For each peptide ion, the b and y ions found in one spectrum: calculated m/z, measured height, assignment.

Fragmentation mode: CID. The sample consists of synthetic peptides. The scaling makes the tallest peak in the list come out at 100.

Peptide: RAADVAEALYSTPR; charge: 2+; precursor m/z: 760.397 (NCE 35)
228.146 → 1 b2
272.172 → 4 y2
299.183 → 3 b3
357.182 → 1 b7^2+
373.219 → 2 y3
392.701 → 1 b8^2+
404.222 → 1 y7^2+
414.210 → 68 b4
449.243 → 1 b9^2+
460.251 → 2 y4
504.261 → 1 y9^2+
513.278 → 3 b5
530.775 → 1 b10^2+
553.796 → 1 y10^2+
574.291 → 1 b11^2+
584.315 → 4 b6
611.309 → 1 y11^2+
623.315 → 4 y5
673.341 → 1 b13^2+
682.346 → 1 y13^2+
713.358 → 22 b7
736.399 → 12 y6
784.395 → 8 b8
807.436 → 24 y7
897.479 → 14 b9
936.479 → 3 y8
1007.516 → 11 y9
1060.542 → 9 b10
1106.584 → 100 y10
1147.574 → 4 b11
1221.611 → 5 y11
1248.622 → 11 b12
1292.648 → 4 y12
1345.675 → 2 b13
1363.685 → 10 y13

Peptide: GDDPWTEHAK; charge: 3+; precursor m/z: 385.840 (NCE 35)
147.113 → 1 y1
173.056 → 22 b2
178.108 → 1 y3^2+
218.150 → 1 y2
242.629 → 1 y4^2+
288.083 → 16 b3
293.153 → 9 y5^2+
355.209 → 5 y3
386.193 → 1 y6^2+
434.719 → 66 y7^2+
469.686 → 3 b8^2+
484.251 → 5 y4
492.233 → 100 y8^2+
505.204 → 1 b9^2+
549.746 → 11 y9^2+
571.215 → 1 b5
585.299 → 5 y5
672.262 → 1 b6
771.378 → 1 y6
801.305 → 1 b7

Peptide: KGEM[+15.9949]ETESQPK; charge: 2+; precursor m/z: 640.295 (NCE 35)
244.166 → 28 y2
315.166 → 11 b3
372.224 → 14 y3
409.698 → 6 y7^2+
411.171 → 9 b7^2+
459.256 → 100 y4
483.216 → 29 y8^2+
518.716 → 31 b9^2+
567.243 → 26 b10^2+
576.248 → 11 y10^2+
821.335 → 88 b7
965.424 → 33 y8
1036.425 → 82 b9
1094.467 → 14 y9
1151.489 → 40 y10

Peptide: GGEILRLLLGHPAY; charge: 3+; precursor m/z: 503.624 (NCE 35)
182.081 → 4 y1
244.093 → 6 b3
244.119 → 6 y4^2+
253.118 → 1 y2
272.629 → 1 y5^2+
313.685 → 5 b6^2+
329.171 → 18 y6^2+
350.171 → 5 y3
357.177 → 8 b4
370.227 → 17 b7^2+
385.713 → 5 y7^2+
426.769 → 91 b8^2+
442.255 → 3 y8^2+
470.261 → 4 b5
483.311 → 67 b9^2+
487.230 → 6 y4
520.306 → 15 y9^2+
544.251 → 64 y5
576.848 → 54 y10^2+
580.351 → 8 b11^2+
626.362 → 9 b6
628.877 → 1 b12^2+
633.390 → 27 y11^2+
657.336 → 100 y6
664.396 → 20 b13^2+
697.911 → 10 y12^2+
726.422 → 1 y13^2+
739.446 → 20 b7
770.420 → 6 y7
852.530 → 13 b8
883.504 → 3 y8
965.614 → 1 b9
1022.636 → 1 b10

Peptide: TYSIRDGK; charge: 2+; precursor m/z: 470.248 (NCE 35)
147.113 → 3 y1
204.134 → 39 y2
238.135 → 7 y4^2+
265.118 → 15 b2
311.171 → 1 b5^2+
319.161 → 3 y3
338.193 → 12 y6^2+
352.150 → 3 b3
397.196 → 3 b7^2+
419.725 → 12 y7^2+
475.262 → 4 y4
588.346 → 9 y5
621.336 → 4 b5
675.378 → 100 y6
736.362 → 90 b6
793.384 → 10 b7
838.442 → 2 y7

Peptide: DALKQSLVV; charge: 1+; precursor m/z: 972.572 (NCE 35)
300.155 → 1 b3
330.239 → 1 y3
417.271 → 1 y4
428.250 → 6 b4
545.329 → 2 y5
556.309 → 51 b5
643.341 → 6 b6
673.424 → 8 y6
756.425 → 37 b7
786.508 → 3 y7
855.493 → 100 b8
857.545 → 7 y8

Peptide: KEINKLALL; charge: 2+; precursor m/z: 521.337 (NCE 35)
243.140 → 4 b4^2+
245.186 → 28 y2
258.145 → 7 b2
279.205 → 2 y5^2+
316.223 → 3 y3
336.226 → 1 y6^2+
363.729 → 9 b6^2+
371.229 → 25 b3
392.768 → 1 y7^2+
399.248 → 15 b7^2+
429.307 → 5 y4
455.790 → 100 b8^2+
485.272 → 12 b4
557.402 → 6 y5
613.367 → 19 b5
671.445 → 15 y6
726.451 → 23 b6
784.529 → 43 y7
797.488 → 44 b7
910.572 → 11 b8
913.572 → 74 y8

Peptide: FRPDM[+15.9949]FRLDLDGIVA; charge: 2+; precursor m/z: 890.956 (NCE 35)
304.177 → 3 b2
359.229 → 1 y4
401.230 → 1 b3
474.256 → 1 y5
483.734 → 2 b7^2+
486.280 → 1 y9^2+
516.257 → 25 b4
540.276 → 1 b8^2+
587.340 → 3 y6
597.790 → 20 b9^2+
633.332 → 1 y11^2+
654.332 → 4 b10^2+
663.292 → 3 b5
690.845 → 3 y12^2+
702.367 → 3 y7
711.845 → 100 b11^2+
739.371 → 1 y13^2+
740.356 → 7 b12^2+
796.898 → 9 b13^2+
810.360 → 6 b6
817.422 → 3 y14^2+
846.432 → 30 b14^2+
966.461 → 2 b7
971.552 → 1 y9
1079.546 → 1 b8
1118.620 → 2 y10
1194.572 → 4 b9
1265.656 → 12 y11
1307.656 → 1 b10
1380.683 → 1 y12
1422.683 → 1 b11
1477.736 → 4 y13
1479.705 → 1 b12
1592.789 → 1 b13

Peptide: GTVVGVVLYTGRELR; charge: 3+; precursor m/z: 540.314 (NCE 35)
159.076 → 1 b2
175.119 → 1 y1
209.126 → 1 y3^2+
258.145 → 6 b3
287.177 → 1 y4^2+
288.203 → 1 y2
315.688 → 3 y5^2+
357.213 → 14 b4
366.212 → 3 y6^2+
414.235 → 2 b5
417.246 → 1 y3
447.743 → 10 y7^2+
504.285 → 9 y8^2+
513.303 → 4 b6
553.819 → 15 y9^2+
603.354 → 15 y10^2+
612.372 → 2 b7
631.864 → 100 y11^2+
666.370 → 1 b13^2+
681.399 → 73 y12^2+
725.456 → 4 b8
730.933 → 50 y13^2+
731.416 → 50 y6
781.457 → 1 y14^2+
888.519 → 1 b9
894.479 → 1 y7
989.567 → 1 b10
1046.588 → 1 b11
1202.689 → 1 b12

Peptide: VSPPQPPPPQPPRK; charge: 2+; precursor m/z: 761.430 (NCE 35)
284.160 → 1 b3
303.214 → 1 y2
381.213 → 1 b4
400.267 → 1 y3
410.245 → 1 y7^2+
458.772 → 1 y8^2+
497.319 → 2 y4
507.298 → 2 y9^2+
509.272 → 4 b5
571.327 → 1 y10^2+
606.325 → 1 b6
625.378 → 1 y5
668.380 → 100 y12^2+
688.378 → 1 b13^2+
703.377 → 1 b7
711.896 → 4 y13^2+
722.431 → 1 y6
800.430 → 1 b8
819.484 → 1 y7
897.483 → 1 b9
916.536 → 2 y8
1013.589 → 15 y9
1025.542 → 2 b10
1122.594 → 1 b11
1141.648 → 1 y10
1238.700 → 2 y11
1335.753 → 1 y12
1375.748 → 1 b13

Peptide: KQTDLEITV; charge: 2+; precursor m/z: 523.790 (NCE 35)
219.134 → 30 y2
237.121 → 1 b4^2+
257.161 → 1 b2
332.218 → 8 y3
358.185 → 3 b6^2+
358.208 → 3 b3
414.727 → 7 b7^2+
461.261 → 9 y4
465.251 → 100 b8^2+
473.235 → 8 b4
574.345 → 2 y5
586.320 → 10 b5
689.372 → 1 y6
715.362 → 18 b6
790.419 → 1 y7
828.446 → 66 b7
918.478 → 1 y8
929.494 → 18 b8